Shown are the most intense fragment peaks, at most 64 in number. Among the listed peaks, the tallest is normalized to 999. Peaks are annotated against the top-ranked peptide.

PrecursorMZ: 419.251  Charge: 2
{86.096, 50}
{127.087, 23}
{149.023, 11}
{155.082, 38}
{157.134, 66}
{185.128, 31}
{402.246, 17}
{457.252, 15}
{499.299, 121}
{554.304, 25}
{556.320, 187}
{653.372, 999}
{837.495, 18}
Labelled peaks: 402.246 [y4]; 499.299 [y5]; 556.320 [y6]; 653.372 [y7]; 185.128 [b2]; 157.134 [a2]; 837.495 [prec]; 127.087 [PG-28 internal]; 155.082 [PG internal]; 86.096 [immonium L/I]
Possible peptides:
1) ALPGPARGV: tentative
2) LAPGPLGRG: tentative
The fragments do not clearly separate these candidates.

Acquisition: This one is from Homo sapiens. Recorded for this sample: run type: fraction series; strain: SK-N-MC expressing HLA-A*02:01; material: cells; health: Ewing sarcoma; treatment: untreated; extract: HLA class I peptides (bb7.2 immunoprecipitation); fraction: 3. Undigested sample; no protease applied. The spectra were recorded on Orbitrap Fusion.